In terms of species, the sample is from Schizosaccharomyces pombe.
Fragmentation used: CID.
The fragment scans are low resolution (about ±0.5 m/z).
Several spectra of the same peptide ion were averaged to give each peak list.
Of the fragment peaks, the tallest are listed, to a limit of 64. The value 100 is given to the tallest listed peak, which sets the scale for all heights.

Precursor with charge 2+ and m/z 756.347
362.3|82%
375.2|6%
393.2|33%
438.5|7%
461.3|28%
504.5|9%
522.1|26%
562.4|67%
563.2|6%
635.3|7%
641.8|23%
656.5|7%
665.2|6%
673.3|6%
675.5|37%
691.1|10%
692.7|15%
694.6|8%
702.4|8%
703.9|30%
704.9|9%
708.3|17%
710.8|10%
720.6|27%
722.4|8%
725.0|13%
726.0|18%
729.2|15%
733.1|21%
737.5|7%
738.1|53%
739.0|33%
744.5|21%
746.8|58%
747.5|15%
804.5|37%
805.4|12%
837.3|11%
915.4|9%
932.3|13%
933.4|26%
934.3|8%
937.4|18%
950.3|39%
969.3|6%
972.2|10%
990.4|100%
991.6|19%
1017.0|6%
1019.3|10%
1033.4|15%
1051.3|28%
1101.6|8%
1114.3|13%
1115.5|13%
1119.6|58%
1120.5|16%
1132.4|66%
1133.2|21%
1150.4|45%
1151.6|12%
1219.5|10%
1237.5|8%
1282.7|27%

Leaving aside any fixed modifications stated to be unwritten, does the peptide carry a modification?
No modification to report.

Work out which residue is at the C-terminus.
Lysine (K).

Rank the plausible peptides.
NDYEGEEITVSQK
Chance of being right: 99%
Alternatives: -

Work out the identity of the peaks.
362.3 = y3 | 375.2 = b3-H2O | 393.2 = b3 | 461.3 = y4 | 522.1 = b4 | 562.4 = y5 | 641.8 = y11++ | 675.5 = y6 | 708.3 = b6 | 747.5 = precursor-H2O++ | 804.5 = y7 | 805.4 = y7 iso1 | 837.3 = b7 | 932.3 = b8-H2O | 933.4 = y8 or b8-NH3 | 950.3 = b8 | 990.4 = y9 | 991.6 = y9 iso1 | 1033.4 = b9-H2O | 1051.3 = b9 | 1101.6 = y10-H2O | 1119.6 = y10 | 1120.5 = y10 iso1 | 1150.4 = b10 | 1151.6 = b10 iso1 | 1219.5 = b11-H2O | 1237.5 = b11 | 1282.7 = y11

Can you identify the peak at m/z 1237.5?
You are looking at b11 at m/z 1237.5, which corresponds to the first 11 residues (NDYEGEEITVS), charge 1+.

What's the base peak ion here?
m/z 990.4 corresponds to y9, i.e. the last 9 residues (GEEITVSQK), charge 1+.

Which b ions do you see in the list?
b3, b4, b6, b7, b8, b9, b10 and b11.